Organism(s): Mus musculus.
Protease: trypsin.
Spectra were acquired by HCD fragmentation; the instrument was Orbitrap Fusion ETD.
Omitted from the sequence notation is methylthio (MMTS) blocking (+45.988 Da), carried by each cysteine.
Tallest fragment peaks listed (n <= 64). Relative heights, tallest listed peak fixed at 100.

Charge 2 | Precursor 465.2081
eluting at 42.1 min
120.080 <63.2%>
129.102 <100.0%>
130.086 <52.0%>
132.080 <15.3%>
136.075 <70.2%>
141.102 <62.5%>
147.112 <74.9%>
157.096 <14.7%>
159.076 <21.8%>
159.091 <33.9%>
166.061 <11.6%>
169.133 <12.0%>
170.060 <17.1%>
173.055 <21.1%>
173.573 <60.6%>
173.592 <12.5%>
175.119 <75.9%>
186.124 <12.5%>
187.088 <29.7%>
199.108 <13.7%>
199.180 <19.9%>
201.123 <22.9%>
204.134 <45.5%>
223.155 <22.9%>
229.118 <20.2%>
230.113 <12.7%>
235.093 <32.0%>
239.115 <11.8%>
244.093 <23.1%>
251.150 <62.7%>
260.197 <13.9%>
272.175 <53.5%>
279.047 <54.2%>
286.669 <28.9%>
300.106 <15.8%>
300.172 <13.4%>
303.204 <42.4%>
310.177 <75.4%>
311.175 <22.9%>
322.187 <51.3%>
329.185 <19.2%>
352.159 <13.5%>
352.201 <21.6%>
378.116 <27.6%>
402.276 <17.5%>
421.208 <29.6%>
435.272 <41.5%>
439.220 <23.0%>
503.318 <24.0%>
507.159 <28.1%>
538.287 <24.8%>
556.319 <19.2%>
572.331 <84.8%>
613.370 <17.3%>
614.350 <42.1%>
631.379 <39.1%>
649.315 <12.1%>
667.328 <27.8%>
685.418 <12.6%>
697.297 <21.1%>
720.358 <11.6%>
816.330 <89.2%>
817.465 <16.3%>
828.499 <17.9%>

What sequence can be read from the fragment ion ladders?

The 2+ precursor at m/z 465.2081 corresponds to a neutral mass of 928.402 Da.

y series read C-terminus first; origin at water plus a proton (19.018):
y1 147.112: +128.094 = K
y2 310.177: +163.065 = Y
y3 439.220: +129.043 = E
y4 538.287: +99.067 = V
y5 667.328: +129.041 = E
y6 816.330: +149.002 = C(+45.99)
Delta mass, final y ion to intact peptide (MH+): 113.08 = L/I

Calculated mass 928.403 Da; matched peptide ICEVEYK. The steps do not tell L from I, so the letters chosen there are not shown by the ladders.

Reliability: 0.99
Fragment matches: 129.102: y1-18, 816.330: y6, 310.177: y2, 147.112: y1, 136.075: Y immonium, 130.086: y1-17, 235.093: a2, 421.208: y3-18, 507.159: int CEVE, 667.328: y5, 378.116: int CEV, 538.287: y4, 439.220: y3, 649.315: y5-18